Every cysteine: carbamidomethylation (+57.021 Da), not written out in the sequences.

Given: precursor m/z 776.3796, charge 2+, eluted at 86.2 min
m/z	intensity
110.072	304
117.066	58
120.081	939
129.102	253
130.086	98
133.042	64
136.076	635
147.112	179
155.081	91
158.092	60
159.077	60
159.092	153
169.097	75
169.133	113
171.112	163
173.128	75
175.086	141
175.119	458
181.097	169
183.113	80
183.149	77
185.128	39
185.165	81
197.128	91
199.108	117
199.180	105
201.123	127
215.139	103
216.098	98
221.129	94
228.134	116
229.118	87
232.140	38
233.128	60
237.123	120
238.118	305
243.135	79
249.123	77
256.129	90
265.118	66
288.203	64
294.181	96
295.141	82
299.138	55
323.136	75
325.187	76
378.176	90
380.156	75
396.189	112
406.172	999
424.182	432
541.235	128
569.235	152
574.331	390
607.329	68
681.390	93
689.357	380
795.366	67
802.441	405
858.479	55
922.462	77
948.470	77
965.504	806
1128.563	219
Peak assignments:
136.076	immonium Y
155.081	GP internal
158.092	y1-NH3
171.112	PT-CO internal
175.119	y1
181.097	PT-H2O internal
185.128	AL internal
199.108	PT internal
201.123	ID-CO internal
216.098	TN internal
229.118	ID internal
237.123	TY-CO internal
238.118	GPT-H2O internal
256.129	GPT internal
265.118	TY internal
288.203	y2
295.141	a4
323.136	b4
396.189	a5
406.172	b5-H2O
424.182	b5
569.235	b6-H2O
574.331	y5
689.357	y6
802.441	y7
948.470	y8-NH3
965.504	y8
1128.563	y9
Leading candidate: (pyro)-QGGPTYYIDTNALR (confidence 99%)
Molecular formula: C69H102N18O23 | Monoisotopic mass: 1550.7365 Da | Precursor error: +5.2 ppm | Bonds covered: 8 of 13 | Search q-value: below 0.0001 | From protein: Actin-like protein 6A (ACTL6A, O96019) | Position in protein: 63-76 | Species: Homo sapiens | Order not fixed by the main ion series: Q1-P4, T10-A12

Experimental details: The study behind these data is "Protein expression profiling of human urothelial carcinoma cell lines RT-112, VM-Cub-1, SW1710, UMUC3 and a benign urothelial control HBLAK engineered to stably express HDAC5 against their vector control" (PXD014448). The sample was obtained from Homo sapiens. Cells lysed in urea/thiourea/CHAPS buffer, proteins stacked in acrylamide gel, in-gel trypsin digestion; label-free LC-MS on Ultimate 3000 RSLC with 2 h gradient and Q Exactive Plus, data-dependent top10; MaxQuant LFQ. Recorded for this sample: strain: HBLAK; material: cultured cells; genotype: empty vector control; health: benign urothelial; medium: CnT-Prime epithelial culture medium. Digest: trypsin. Fragmentation used: HCD.